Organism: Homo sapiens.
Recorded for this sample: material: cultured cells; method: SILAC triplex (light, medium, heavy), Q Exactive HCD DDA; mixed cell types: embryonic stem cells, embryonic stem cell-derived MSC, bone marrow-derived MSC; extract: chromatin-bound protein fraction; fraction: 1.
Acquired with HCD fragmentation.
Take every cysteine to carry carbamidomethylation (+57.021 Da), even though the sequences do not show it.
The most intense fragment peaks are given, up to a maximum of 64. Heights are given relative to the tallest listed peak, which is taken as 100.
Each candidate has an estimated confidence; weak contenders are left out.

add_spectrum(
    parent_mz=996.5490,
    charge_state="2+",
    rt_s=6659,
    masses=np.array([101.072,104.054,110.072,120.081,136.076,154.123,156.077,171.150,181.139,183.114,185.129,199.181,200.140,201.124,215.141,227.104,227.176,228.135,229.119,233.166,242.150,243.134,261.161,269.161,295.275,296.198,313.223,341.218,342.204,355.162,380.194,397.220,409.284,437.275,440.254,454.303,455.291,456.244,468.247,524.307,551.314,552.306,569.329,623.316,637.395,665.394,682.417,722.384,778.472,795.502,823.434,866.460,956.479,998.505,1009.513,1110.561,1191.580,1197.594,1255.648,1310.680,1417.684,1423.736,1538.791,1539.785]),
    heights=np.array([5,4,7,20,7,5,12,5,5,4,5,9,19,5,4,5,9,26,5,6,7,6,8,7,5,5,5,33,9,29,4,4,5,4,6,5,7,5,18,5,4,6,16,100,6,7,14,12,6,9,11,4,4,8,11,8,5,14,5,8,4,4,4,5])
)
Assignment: NLLLDLLSTWTVPEQIH
ID confidence: 99%
Mods: none; Chemical formula: C92H146N22O27; Intensity explained: 75%; Bond coverage: 14 of 16; Taxon: Homo sapiens; Precursor neutral mass: 1991.083 Da
Fragment annotation:
623.32	y5
341.22	b3
355.16	internal PEQ
228.14	b2
200.14	a2
468.25	internal PEQI
569.33	b5
682.42	b6
1197.59	y10
722.38	y6
156.08	y1
823.43	y7
1009.51	y8
227.18	internal LL
795.50	b7
342.20	internal LLD
199.18	internal LL-CO
1310.68	y11
1110.56	y9
665.39	b6-NH3
269.16	y2
455.29	internal LLLD
242.15	internal QI
110.07	immonium H
778.47	b7-NH3
552.31	b5-NH3
1539.79	y13 isotope
454.30	b4
201.12	internal LS
313.22	a3
101.07	immonium Q
229.12	internal LD
227.10	internal PE
1538.79	y13
183.11	internal LS-H2O
397.22	y3
437.28	b4-NH3
380.19	y3-NH3